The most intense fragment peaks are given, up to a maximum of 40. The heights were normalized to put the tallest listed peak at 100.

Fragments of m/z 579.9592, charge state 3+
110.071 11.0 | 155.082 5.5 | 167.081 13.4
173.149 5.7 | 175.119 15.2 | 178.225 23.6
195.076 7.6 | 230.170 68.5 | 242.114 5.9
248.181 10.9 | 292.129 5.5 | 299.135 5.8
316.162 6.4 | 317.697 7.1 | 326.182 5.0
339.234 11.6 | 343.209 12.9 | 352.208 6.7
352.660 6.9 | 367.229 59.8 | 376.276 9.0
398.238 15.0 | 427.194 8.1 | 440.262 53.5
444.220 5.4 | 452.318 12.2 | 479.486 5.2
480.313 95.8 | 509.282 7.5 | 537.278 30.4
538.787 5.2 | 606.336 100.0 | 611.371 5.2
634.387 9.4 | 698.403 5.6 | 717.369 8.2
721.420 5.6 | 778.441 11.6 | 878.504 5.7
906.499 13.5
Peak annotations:
606.336 y6-H3PO4
480.313 b2
230.170 tag ion
367.229 b1
440.262 y4
175.119 y1
906.499 b7
343.209 y3
452.318 a2
339.234 a1
778.441 b6
110.071 imm. H
634.387 b4
427.194 int. PGSGQ
509.282 y5-H3PO4
317.697 b4(2+)
352.660 y6(2+)
352.208 b5-H2O(2+)
242.114 int. PGS
299.135 int. PGSG
878.504 a7
721.420 b5
155.082 int. PG
326.182 y3-NH3
Peptide: [TMT6plex]-HLPGSGQQPS[Phospho]PPAR (0.99)
Mods: a TMT 6/10/11-plex tag on the N-terminus and phosphorylation on S10 | Molecular formula: C69[13C]4H118N22[15N]O24P | Monoisotopic mass: 1736.8562 Da | Intensity explained: 77% | From protein: Tensin-2 (Tns2, Q8CGB6) | Protein positions: 1078-1091 | Protein's organism: Mus musculus | Stretches of unproven order: P3-G4, P9-S10, P12-A13

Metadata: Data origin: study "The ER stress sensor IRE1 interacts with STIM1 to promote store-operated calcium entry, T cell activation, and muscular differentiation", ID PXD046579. Source species: Mus musculus. Conditions of this sample: strain: mouse embryonic fibroblasts; material: cells; medium: 25 mM glucose medium; extract: Fe-NTA phosphopeptide enrichment; mixed genotypes: IRE1 knockout and IRE1 knockout with IRE1-HA re-expression. The digesting enzyme was trypsin. Instrument: Orbitrap Fusion Lumos; fragmentation: HCD.